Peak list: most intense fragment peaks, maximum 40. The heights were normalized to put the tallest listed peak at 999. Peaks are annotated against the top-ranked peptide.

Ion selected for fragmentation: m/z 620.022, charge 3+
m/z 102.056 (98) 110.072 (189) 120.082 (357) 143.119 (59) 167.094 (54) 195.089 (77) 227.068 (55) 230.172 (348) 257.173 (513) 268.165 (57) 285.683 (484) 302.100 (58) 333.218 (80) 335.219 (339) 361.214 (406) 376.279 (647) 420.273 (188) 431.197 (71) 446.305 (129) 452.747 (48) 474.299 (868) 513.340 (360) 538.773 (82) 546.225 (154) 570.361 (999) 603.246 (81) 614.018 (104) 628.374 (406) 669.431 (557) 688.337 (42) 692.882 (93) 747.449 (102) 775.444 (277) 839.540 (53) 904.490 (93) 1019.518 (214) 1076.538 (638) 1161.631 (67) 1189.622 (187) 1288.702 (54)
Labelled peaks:
y1	376.279
y2	513.340
y2++	257.173
y3	570.361
y3++	285.683
y4	669.431
y4++	335.219
y6	839.540
y6++	420.273
y11++	692.882
b1	361.214
b2	474.299
b4	628.374
b5	775.444
b6	904.490
b7	1019.518
b8	1076.538
b9	1189.622
b10	1288.702
a1	333.218
a2	446.305
a5	747.449
a9	1161.631
parent-H2O+++	614.018
internal-GH-CO	167.094
internal-GH	195.089
internal-EDG	302.100
internal-PGFE	431.197
internal-PGFED	546.225
internal-PGFEDG	603.246
immonium E	102.056
immonium H	110.072
immonium F	120.082
intact tag	230.172
Shortlist:
#1 (+229.16)-MIPGFEDGIVGHK(+229.16) [firm]
PTMs: a TMT 6/10/11-plex tag on the N-terminus and a TMT 6/10/11-plex tag on K13
Formula: C79[13C]8H138N18[15N]2O22S
Matched intensity: 96%

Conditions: Enzyme used for proteolysis: trypsin. Fragmentation method: HCD.